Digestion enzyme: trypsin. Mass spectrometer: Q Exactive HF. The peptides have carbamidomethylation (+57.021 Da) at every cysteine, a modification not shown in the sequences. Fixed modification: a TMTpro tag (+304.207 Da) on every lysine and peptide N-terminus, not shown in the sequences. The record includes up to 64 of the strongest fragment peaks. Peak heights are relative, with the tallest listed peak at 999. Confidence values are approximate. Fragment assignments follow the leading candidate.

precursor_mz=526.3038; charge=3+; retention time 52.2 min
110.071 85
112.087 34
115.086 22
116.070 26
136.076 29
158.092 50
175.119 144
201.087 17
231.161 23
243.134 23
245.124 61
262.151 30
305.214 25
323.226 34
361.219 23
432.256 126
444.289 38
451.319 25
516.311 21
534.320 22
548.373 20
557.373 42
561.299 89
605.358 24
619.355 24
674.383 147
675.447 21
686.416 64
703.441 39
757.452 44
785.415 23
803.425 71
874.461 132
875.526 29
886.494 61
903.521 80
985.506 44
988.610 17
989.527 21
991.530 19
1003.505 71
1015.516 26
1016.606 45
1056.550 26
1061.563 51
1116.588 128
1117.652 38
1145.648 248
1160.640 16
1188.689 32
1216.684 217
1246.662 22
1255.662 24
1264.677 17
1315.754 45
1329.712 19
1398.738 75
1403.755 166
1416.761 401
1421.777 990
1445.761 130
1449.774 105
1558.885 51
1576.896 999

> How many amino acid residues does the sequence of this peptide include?
Residues: 11.

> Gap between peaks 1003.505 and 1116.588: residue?
The difference is 113.083, which corresponds to leucine or isoleucine (L/I), residue mass 113.084.

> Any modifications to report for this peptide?
No modifications to list.

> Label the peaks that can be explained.
175.119 y1; 262.151 y2; 361.219 y3; 432.256 y4; 561.299 y5; 674.383 y6; 803.425 y7; 874.461 y8; 1003.505 y9; 1116.588 y10; 231.161 b1++; 703.441 b3; 903.521 b5; 1016.606 b6; 1145.648 b7; 1216.684 b8; 1315.754 b9; 158.092 y1-NH3; 245.124 y2-NH3; 785.415 y7-H2O; 557.373 b2-NH3; 686.416 b3-NH3; 757.452 b4-NH3; 886.494 b5-NH3; 675.447 a3; 875.526 a5; 988.610 a6; 1117.652 a7; 1188.689 a8; 1576.896 p; 112.087 imm. R-NH3; 305.214 whole tag

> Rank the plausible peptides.
RLEAELEAVSR, 0.99